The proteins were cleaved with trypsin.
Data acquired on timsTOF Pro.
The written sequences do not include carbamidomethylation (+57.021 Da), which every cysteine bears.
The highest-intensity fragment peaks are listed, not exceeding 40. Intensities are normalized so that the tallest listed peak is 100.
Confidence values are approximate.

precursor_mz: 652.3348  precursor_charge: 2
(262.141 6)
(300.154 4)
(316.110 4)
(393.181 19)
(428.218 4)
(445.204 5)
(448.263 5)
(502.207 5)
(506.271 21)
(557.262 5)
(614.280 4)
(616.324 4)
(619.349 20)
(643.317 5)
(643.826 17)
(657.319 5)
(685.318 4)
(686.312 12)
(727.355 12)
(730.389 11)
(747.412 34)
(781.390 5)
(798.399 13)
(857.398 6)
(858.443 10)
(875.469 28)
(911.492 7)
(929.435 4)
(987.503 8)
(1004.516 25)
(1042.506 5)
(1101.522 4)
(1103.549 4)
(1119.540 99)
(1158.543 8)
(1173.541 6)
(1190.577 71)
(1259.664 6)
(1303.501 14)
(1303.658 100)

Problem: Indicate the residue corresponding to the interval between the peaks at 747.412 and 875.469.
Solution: Difference 128.057, in line with glutamine (Q) (residue mass 128.059).

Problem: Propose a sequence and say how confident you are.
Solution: IADEQQLLMDK (prob. 99%)

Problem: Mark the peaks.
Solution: 262.141 -> y2 | 393.181 -> y3 | 506.271 -> y4 | 619.349 -> y5 | 747.412 -> y6 | 875.469 -> y7 | 1004.516 -> y8 | 1119.540 -> y9 | 1190.577 -> y10 | 300.154 -> b3 | 557.262 -> b5 | 685.318 -> b6 | 798.399 -> b7 | 911.492 -> b8 | 730.389 -> y6-NH3 | 858.443 -> y7-NH3 | 1101.522 -> y9-H2O | 1173.541 -> y10-NH3 | 657.319 -> a6 | 643.317 -> parent-H2O 2+ | 643.826 -> parent-NH3 2+ | 1303.658 -> parent

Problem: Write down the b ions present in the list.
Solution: b3, b5, b6, b7 and b8.

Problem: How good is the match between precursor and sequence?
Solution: That is an error of +4.7 ppm, since the calculated m/z is 652.3318.